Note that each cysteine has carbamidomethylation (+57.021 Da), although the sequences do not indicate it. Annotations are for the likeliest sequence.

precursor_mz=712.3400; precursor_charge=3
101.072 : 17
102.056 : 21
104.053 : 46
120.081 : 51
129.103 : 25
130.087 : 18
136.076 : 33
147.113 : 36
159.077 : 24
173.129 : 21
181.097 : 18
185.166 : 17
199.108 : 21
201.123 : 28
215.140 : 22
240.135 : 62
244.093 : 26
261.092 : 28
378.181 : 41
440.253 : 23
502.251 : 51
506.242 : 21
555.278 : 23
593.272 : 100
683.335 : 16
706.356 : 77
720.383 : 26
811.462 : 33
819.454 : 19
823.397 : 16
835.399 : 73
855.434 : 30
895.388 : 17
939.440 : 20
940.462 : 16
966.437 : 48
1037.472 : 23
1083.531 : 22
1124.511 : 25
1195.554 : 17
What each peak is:
mz,ion
147.113,y1+
378.181,y3+
506.242,y4+
593.272,y5+
706.356,y6+
835.399,y7+
966.437,y8+
1037.472,y9+
1124.511,y10+
1195.554,y11+
939.440,y17++
159.077,b2+
129.103,y1-H2O+
130.087,y1-NH3+
201.123,y2-NH3+
240.135,b3-H2O+
181.097,PT-H2O internal
199.108,PT internal
215.140,TI internal
244.093,QD internal
261.092,MQ(deam) internal
440.253,PTIQ internal
555.278,PTIQD internal
683.335,PTIQDQ internal
101.072,immonium Q
104.053,immonium M
Putative peptide: ASVPTIQDQASAMQ(deam)LSQCAK, 99%
Modifications: deamidation on Q14
Formula: C87H147N25O33S2
Precursor mass error: -2.5 ppm
Share of listed intensity explained: 70%
Bond coverage: 12 of 19
Source protein: Talin-1 (TLN1, Q9Y490)
Residues: 1006-1025
Taxon: Homo sapiens
Measured neutral mass: 2133.998 Da
Residues the ladder does not order: A1-S2, P4-Q9, C18-A19

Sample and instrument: The sample was sourced from Homo sapiens. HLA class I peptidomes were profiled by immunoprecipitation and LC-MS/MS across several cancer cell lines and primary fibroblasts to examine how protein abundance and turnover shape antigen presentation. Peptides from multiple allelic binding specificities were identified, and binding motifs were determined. Recorded for this sample: material: cells; extract: HLA class I bound peptides (immunoprecipitation); fraction: SCX fraction 1. How were the ions fragmented? By HCD.